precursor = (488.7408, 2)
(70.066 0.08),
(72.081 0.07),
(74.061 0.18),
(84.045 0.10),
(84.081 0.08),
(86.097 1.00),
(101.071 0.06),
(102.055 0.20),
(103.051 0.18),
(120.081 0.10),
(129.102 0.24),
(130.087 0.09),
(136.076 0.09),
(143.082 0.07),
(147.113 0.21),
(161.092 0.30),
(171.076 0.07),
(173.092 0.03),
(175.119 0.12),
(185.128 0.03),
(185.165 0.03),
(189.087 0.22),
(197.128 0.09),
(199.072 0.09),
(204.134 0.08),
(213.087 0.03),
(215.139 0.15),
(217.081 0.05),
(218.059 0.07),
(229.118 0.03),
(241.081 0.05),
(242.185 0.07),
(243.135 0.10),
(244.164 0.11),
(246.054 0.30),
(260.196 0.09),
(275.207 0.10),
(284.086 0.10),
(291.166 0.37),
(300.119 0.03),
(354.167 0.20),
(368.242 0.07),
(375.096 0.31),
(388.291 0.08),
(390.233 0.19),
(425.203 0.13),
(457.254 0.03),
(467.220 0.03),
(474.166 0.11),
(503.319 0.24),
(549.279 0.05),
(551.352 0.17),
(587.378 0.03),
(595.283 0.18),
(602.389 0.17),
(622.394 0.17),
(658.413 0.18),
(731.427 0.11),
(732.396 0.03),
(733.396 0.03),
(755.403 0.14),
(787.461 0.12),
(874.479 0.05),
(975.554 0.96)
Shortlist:
  (fo)-GC(cam)EVIVSGK: 0.90
Precursor mass error: -2.5 ppm; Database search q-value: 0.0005; Residues the ladder does not order: G1-C2
Labelled peaks:
(70.066 0.08) "none",
(72.081 0.07) "imm(V)",
(74.061 0.18) "none",
(84.045 0.10) "imm(E-H2O)",
(84.081 0.08) "imm(K-NH3)",
(86.097 1.00) "imm(L/I)",
(101.071 0.06) "none",
(102.055 0.20) "imm(E)",
(103.051 0.18) "none",
(120.081 0.10) "none",
(129.102 0.24) "y1-H2O+",
(130.087 0.09) "y1-NH3+",
(136.076 0.09) "none",
(143.082 0.07) "none",
(147.113 0.21) "y1+",
(161.092 0.30) "none",
(171.076 0.07) "none",
(173.092 0.03) "none",
(175.119 0.12) "none",
(185.128 0.03) "none",
(185.165 0.03) "none",
(189.087 0.22) "none",
(197.128 0.09) "none",
(199.072 0.09) "none",
(204.134 0.08) "y2+",
(213.087 0.03) "none",
(215.139 0.15) "none",
(217.081 0.05) "none",
(218.059 0.07) "a2+",
(229.118 0.03) "none",
(241.081 0.05) "none",
(242.185 0.07) "none",
(243.135 0.10) "none",
(244.164 0.11) "none",
(246.054 0.30) "b2+",
(260.196 0.09) "none",
(275.207 0.10) "none",
(284.086 0.10) "none",
(291.166 0.37) "y3+",
(300.119 0.03) "none",
(354.167 0.20) "none",
(368.242 0.07) "none",
(375.096 0.31) "b3+",
(388.291 0.08) "none",
(390.233 0.19) "y4+",
(425.203 0.13) "none",
(457.254 0.03) "none",
(467.220 0.03) "none",
(474.166 0.11) "b4+",
(503.319 0.24) "y5+",
(549.279 0.05) "none",
(551.352 0.17) "none",
(587.378 0.03) "none",
(595.283 0.18) "none",
(602.389 0.17) "y6+",
(622.394 0.17) "none",
(658.413 0.18) "none",
(731.427 0.11) "y7+",
(732.396 0.03) "none",
(733.396 0.03) "none",
(755.403 0.14) "none",
(787.461 0.12) "none",
(874.479 0.05) "none",
(975.554 0.96) "none"

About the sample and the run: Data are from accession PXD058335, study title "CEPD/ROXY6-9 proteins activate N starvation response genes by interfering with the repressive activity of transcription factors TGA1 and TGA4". Material from Arabidopsis thaliana was analysed. The sample: strain: Col-0; material: root; treatment: biotin 150 µM, 1 h; extract: streptavidin pull-down of biotinylated proteins. The digestion used trypsin. Instrument: Q Exactive HF. The software merged each recognised isotope cluster into one peak at charge 1.